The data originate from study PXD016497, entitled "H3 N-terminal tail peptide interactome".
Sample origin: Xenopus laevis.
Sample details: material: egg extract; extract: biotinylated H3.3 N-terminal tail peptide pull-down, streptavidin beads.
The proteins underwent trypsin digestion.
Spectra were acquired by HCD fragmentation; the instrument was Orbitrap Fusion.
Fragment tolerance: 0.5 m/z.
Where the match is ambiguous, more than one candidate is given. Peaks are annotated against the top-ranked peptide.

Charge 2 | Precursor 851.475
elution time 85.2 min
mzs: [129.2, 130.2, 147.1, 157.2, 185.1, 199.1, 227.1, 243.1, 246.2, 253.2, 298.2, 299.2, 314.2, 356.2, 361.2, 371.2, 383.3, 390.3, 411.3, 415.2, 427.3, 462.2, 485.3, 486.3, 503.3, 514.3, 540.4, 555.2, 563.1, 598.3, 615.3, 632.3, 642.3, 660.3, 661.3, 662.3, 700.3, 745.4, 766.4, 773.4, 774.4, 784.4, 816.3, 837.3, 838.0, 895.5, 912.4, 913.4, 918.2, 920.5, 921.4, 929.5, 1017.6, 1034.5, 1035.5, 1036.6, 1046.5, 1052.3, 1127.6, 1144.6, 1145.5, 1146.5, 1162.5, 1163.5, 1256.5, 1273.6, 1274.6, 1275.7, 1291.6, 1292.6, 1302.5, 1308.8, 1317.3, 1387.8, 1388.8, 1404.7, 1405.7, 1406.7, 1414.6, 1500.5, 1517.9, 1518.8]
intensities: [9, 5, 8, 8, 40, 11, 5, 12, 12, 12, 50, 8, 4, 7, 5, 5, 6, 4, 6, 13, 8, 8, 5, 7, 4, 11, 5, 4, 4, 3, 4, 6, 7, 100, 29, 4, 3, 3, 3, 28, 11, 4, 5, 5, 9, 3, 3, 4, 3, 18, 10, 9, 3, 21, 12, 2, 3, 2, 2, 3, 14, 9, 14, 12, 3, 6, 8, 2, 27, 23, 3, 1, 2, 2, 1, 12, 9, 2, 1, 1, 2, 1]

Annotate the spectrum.
y1 = 147.1, y2 = 246.2, y3 = 361.2, y4 = 462.2, y6 = 660.3, y7 = 773.4, y8 = 920.5, y9 = 1034.5, y10 = 1162.5, y11 = 1291.6, y12 = 1404.7, b2 = 185.1, b3 = 298.2, b4 = 411.3, b5 = 540.4, b8 = 929.5, y6-H2O = 642.3, y9-NH3 = 1017.6, y10-H2O = 1144.6, y10-NH3 = 1145.5, y11-H2O = 1273.6, y11-NH3 = 1274.6, b8-NH3 = 912.4, a2 = 157.2, a4 = 383.3, y6 isotope = 661.3, y7 isotope = 774.4, y8 isotope = 921.4, y9 isotope = 1035.5, y10-NH3 isotope = 1146.5, y10 isotope = 1163.5, y11-NH3 isotope = 1275.7, y11 isotope = 1292.6, y12 isotope = 1405.7

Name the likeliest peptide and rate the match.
{"LALLEQNFLPTTDVK": "99%"}

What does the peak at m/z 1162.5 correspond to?
Peak m/z 1162.5 -> y10: the last 10 residues (QNFLPTTDVK), charge 1+.

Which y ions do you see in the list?
y1, y2, y3, y4, y6, y7, y8, y9, y10, y11 and y12.

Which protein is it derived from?
26S proteasome non-ATPase regulatory subunit 8 (psmd8.S, A0A8J0TRB8), residues 81 to 95 (shared; other genes: 6).

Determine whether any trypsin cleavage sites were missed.
Zero.